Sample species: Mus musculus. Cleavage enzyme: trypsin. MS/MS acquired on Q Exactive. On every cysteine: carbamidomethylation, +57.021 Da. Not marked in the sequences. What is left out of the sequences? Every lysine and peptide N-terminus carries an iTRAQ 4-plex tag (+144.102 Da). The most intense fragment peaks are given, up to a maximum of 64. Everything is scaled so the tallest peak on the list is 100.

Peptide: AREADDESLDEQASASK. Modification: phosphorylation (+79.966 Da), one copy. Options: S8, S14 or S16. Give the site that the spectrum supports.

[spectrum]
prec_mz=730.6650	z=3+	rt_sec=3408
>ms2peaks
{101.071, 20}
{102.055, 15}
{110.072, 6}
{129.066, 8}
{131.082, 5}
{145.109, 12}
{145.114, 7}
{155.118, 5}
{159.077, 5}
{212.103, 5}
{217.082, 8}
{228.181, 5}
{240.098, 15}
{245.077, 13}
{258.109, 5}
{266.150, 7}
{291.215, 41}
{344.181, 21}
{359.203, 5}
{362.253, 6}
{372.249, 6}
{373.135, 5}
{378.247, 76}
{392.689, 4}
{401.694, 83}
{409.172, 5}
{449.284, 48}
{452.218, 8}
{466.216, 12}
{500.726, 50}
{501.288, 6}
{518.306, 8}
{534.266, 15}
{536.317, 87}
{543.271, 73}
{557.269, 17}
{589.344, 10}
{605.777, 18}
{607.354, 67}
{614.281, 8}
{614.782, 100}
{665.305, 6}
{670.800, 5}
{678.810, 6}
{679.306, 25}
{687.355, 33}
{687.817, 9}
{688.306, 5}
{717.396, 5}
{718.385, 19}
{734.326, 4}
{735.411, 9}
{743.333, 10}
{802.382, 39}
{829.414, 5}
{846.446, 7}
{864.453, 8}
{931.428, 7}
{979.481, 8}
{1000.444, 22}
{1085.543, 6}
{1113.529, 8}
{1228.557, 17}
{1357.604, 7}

The location is S8: AREADDES[+79.9663]LDEQASASK. Looking at y4 at 536.317, y5 at 607.354 and y6 at 735.411, the match is with S8, not with S14. Looking at y2 at 378.247, y4 at 536.317 and y5 at 607.354, the match is with S8, not with S16.

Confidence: very high, 99%
Fragment ions:
291.215,y1 +K
378.247,y2 +S
449.284,y3 +A
536.317,y4 +S
607.354,y5 +A
735.411,y6 +Q
864.453,y7 +E
979.481,y8 +D
372.249,b2 +AR
501.288,b3 +E
687.355,b5 +AD
344.181,b5(2+)
802.382,b6 +D
401.694,b6(2+)
931.428,b7 +E
466.216,b7(2+)
518.306,y4-H2O
589.344,y5-H2O
717.396,y6-H2O
718.385,y6-NH3
359.203,y6-H2O(2+)
846.446,y7-H2O
392.689,b6-H2O(2+)
1000.444,b8-H3PO4
500.726,b8-H3PO4(2+)
1113.529,b9-H3PO4
557.269,b9-H3PO4(2+)
1228.557,b10-H3PO4
614.782,b10-H3PO4(2+)
1357.604,b11-H3PO4
679.306,b11-H3PO4(2+)
743.333,b12-H3PO4(2+)
131.082,internal AS-CO
159.077,internal AS
217.082,internal DE-CO
240.098,internal EQ-H2O
245.077,internal DE
258.109,internal EQ
373.135,internal DEQ
101.071,imm(Q)
102.055,imm(E)
145.109,whole tag